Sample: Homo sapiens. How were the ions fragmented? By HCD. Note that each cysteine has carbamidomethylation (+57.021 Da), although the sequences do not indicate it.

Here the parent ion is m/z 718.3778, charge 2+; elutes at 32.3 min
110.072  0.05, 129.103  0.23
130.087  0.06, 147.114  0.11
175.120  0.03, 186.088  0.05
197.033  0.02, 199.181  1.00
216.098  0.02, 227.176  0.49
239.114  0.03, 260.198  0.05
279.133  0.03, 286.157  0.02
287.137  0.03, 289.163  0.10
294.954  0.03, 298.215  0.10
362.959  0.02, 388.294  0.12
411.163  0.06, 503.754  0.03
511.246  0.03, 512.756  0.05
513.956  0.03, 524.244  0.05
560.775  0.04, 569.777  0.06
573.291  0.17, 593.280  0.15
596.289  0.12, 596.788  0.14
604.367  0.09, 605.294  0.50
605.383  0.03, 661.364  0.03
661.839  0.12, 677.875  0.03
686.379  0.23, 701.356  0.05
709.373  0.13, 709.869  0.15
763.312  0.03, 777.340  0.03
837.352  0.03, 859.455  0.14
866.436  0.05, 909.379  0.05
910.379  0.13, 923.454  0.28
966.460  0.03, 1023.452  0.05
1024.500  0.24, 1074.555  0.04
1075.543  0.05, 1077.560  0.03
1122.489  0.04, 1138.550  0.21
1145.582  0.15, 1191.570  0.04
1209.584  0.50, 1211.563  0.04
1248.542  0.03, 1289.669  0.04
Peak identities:
y1-H2O 129.103
y1-NH3 130.087
y1 147.114
internal-AN 186.088
a2 199.181
internal-NT 216.098
b2 227.176
y2 260.198
internal-ANT 287.137
b3 298.215
y3 388.294
y9-H2O²⁺ 503.754
y9²⁺ 512.756
y10-H2O²⁺ 560.775
y10²⁺ 569.777
y11-H2O²⁺ 596.289
y11-NH3²⁺ 596.788
y5 604.367
y11²⁺ 605.294
y12²⁺ 661.839
p-CH4SO²⁺ 686.379
p-H2O²⁺ 709.373
p-NH3²⁺ 709.869
y8-CH4SO 859.455
y7 866.436
y8 923.454
y9 1024.500
y10 1138.550
y11-CH4SO 1145.582
y11-H2O 1191.570
y11 1209.584
Sequence: LIANTGM(+15.99)DTDKIK
Est. probability: 0.99
Other possibilities: -
Molecular formula: C60H106N16O22S; Mass error: +1.5 ppm; Matched intensity: 78%; Cleavages seen: 10 of 12; Source protein: T-complex protein 1 subunit beta (CCT2, P78371); Location: 238-250; Organism: Homo sapiens; Measured neutral mass: 1434.741 Da